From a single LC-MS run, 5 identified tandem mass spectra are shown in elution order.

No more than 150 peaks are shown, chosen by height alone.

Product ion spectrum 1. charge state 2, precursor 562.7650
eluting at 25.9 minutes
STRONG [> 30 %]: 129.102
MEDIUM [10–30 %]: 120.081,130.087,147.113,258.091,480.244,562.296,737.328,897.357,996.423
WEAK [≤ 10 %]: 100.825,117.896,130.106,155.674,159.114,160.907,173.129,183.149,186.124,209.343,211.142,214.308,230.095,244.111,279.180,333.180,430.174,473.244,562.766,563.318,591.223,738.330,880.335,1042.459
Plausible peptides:
* KVC[Carbamidomethyl]PC[Carbamidomethyl]FGEK: confident
Cleavages seen: 6 of 8
Neutral mass: 1123.515 Da
Marked peaks: 120.081 imm(F) | 129.102 y(1)-H2O | 130.087 y(1)-NH3 | 130.106 y(1)-H2O isotope | 147.113 y(1) | 211.142 b(2)-NH3 | 230.095 internal C[Carbamidomethyl]P-CO | 258.091 internal C[Carbamidomethyl]P | 333.180 y(3) | 480.244 y(4) | 562.766 parent²⁺ | 591.223 internal PC[Carbamidomethyl]FGE | 737.328 y(6) | 738.330 y(6) isotope | 880.335 y(7)-NH3 | 897.357 y(7) | 996.423 y(8)

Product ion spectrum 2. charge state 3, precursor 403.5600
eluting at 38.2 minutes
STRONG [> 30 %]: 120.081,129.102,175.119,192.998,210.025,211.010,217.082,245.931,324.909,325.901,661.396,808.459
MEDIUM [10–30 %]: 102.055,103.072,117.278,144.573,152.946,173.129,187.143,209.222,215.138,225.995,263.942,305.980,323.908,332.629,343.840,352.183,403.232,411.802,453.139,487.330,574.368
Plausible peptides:
* ITDAFSSLAKR: confident
Cleavages seen: 6 of 10
Neutral mass: 1207.658 Da
Marked peaks: 120.081 imm(F) | 175.119 y(1) | 187.143 a(2) | 215.138 b(2) | 487.330 y(4) | 574.368 y(5) | 661.396 y(6) | 808.459 y(7)

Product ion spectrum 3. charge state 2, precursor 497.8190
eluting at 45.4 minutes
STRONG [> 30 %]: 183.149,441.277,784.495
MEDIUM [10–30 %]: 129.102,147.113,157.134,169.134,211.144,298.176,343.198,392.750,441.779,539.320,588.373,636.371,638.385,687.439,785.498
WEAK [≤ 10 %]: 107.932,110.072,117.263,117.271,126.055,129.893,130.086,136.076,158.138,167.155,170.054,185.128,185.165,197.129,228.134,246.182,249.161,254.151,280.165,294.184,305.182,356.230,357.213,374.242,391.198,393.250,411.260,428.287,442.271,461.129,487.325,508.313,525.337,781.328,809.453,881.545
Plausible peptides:
* LPPVTLQVK: confident
Cleavages seen: 8 of 8
Neutral mass: 993.623 Da
Marked peaks: 129.102 y(1)-H2O | 130.086 y(1)-NH3 | 147.113 y(1) | 169.134 internal PV-CO | 183.149 a(2) | 197.129 internal PV | 211.144 b(2) | 228.134 internal QV | 246.182 y(2) | 280.165 internal PVT-H2O | 294.184 internal PPV | 298.176 internal PVT | 343.198 internal TLQ | 356.230 y(3)-H2O | 357.213 y(3)-NH3 | 374.242 y(3) | 392.750 y(7)²⁺ | 393.250 y(7)²⁺ isotope | 411.260 internal PVTL | 441.277 y(8)²⁺ | 441.779 y(8)²⁺ isotope | 487.325 y(4) | 508.313 b(5) | 539.320 internal PVTLQ | 588.373 y(5) | 636.371 internal PPVTLQ | 638.385 internal PVTLQV | 687.439 y(6) | 784.495 y(7) | 785.498 y(7) isotope | 881.545 y(8)

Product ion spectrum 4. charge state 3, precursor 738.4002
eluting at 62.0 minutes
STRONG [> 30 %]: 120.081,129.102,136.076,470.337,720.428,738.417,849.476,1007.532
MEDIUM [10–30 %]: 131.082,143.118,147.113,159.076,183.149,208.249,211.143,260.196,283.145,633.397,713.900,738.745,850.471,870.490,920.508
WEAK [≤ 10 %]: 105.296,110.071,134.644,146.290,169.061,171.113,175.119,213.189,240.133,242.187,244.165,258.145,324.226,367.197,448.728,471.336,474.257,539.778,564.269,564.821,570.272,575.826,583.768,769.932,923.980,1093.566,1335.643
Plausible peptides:
* IKDLGQFYAGLSAESYPIIK: confident
Cleavages seen: 10 of 19
Neutral mass: 2212.179 Da
Marked peaks: 120.081 imm(F) | 129.102 y(1)-H2O | 131.082 internal SA-CO | 136.076 imm(Y) | 143.118 internal LG-CO | 147.113 y(1) | 159.076 internal SA | 171.113 internal LG | 183.149 internal PI-CO | 211.143 internal PI | 240.133 internal GLS-H2O | 242.187 b(2) | 258.145 internal GLS | 260.196 y(2) | 324.226 internal PII | 470.337 y(4) | 474.257 b(8)-H2O²⁺ | 633.397 y(5) | 720.428 y(6) | 849.476 y(7) | 920.508 y(8) | 1007.532 y(9) | 1093.566 b(10)

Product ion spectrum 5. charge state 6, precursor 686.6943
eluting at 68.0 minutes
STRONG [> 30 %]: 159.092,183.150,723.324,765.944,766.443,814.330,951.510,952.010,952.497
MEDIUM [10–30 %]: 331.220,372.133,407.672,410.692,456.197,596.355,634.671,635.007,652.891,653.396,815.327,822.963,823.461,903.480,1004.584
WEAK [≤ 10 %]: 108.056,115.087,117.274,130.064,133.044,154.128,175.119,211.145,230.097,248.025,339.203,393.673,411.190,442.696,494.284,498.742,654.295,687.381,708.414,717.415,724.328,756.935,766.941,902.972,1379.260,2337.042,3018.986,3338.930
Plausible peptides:
* C[Carbamidomethyl]LHSVGC[Carbamidomethyl]PLPLQKPLVNNWPC[Carbamidomethyl]NPELTLIAHLPDRR: fairly confident
Cleavages seen: 12 of 34
Neutral mass: 4114.122 Da
Marked peaks: 133.044 a(1) | 159.092 imm(W) | 175.119 y(1) | 183.150 internal PL-CO | 211.145 internal PL | 331.220 y(2) | 339.203 internal PLQ | 372.133 internal PC[Carbamidomethyl]N | 407.672 b(7)²⁺ | 456.197 b(8)²⁺ | 596.355 y(10)²⁺ | 634.671 y(16)³⁺ | 635.007 y(16)³⁺ isotope | 652.891 y(11)²⁺ | 653.396 y(11)²⁺ isotope | 654.295 b(6) | 708.414 y(12)-H2O²⁺ | 717.415 y(12)²⁺ | 756.935 y(13)-H2O²⁺ | 765.944 y(13)²⁺ | 766.443 y(13)²⁺ isotope | 766.941 y(13)²⁺ 2nd isotope | 814.330 b(7) | 815.327 b(7) isotope | 822.963 y(14)²⁺ | 823.461 y(14)²⁺ isotope | 902.972 y(15)²⁺ | 951.510 y(16)²⁺ | 952.010 y(16)²⁺ isotope

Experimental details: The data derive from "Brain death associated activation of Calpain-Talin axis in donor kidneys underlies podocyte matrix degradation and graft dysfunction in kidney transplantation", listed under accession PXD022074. This sample is of Homo sapiens origin. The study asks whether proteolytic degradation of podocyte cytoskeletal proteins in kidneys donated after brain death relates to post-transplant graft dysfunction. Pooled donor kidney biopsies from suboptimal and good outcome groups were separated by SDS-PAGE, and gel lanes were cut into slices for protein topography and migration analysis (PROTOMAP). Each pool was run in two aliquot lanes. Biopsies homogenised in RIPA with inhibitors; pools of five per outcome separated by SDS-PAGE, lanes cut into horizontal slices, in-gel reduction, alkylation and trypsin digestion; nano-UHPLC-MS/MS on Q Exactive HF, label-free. Sample details: run type: fraction series; material: kidney cortex biopsy, pooled; fraction: gel slice 11. The proteins were cleaved with trypsin. Spectra were acquired on Q Exactive HF.